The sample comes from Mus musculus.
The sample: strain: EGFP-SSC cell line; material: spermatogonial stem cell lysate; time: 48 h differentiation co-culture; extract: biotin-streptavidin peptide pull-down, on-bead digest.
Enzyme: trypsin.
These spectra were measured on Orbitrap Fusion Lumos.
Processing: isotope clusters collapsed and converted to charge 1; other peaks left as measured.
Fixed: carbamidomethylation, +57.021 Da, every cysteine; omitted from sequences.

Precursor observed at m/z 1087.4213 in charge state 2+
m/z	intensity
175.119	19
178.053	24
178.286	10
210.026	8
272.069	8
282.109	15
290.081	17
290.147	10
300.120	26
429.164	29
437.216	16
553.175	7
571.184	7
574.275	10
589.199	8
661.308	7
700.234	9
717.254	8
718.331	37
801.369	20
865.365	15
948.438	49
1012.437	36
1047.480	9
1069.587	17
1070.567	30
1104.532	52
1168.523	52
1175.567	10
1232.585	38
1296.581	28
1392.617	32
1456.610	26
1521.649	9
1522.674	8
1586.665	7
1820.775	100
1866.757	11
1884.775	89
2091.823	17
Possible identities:
1. ECPSDECGAGVFM[Oxidation]GSHFDR (99%)
Calculated monoisotopic mass: 2172.8299 Da
Precursor mass error: -0.9 ppm
Intensity explained: 84%
Bond coverage: 13 of 18
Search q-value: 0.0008
Protein match: Ubiquitin-ribosomal protein eS31 fusion protein (Rps27a, P62983)
Protein positions: 120-138
Precursor neutral mass: 2172.828 Da
Order taken from the database: E1-C2, P3-D5, G8-A9, G10-V11
Identified fragments: y1 = 175.119, b2-H2O = 272.069, int. PSD-H2O = 282.109, b2 = 290.081, y2 = 290.147, int. PSD = 300.120, int. PSDE = 429.164, y3 = 437.216, b5-H2O = 571.184, y4 = 574.275, b5 = 589.199, y5 = 661.308, b6-H2O = 700.234, y6 = 718.331, y7-CH4SO = 801.369, y7 = 865.365, y8-CH4SO = 948.438, y8 = 1012.437, y10-CH4SO = 1104.532, y10 = 1168.523, y11-CH4SO = 1175.567, y12-CH4SO = 1232.585, y12 = 1296.581, y13-CH4SO = 1392.617, y13 = 1456.610, y17-CH4SO = 1820.775, y17-H2O = 1866.757, y17 = 1884.775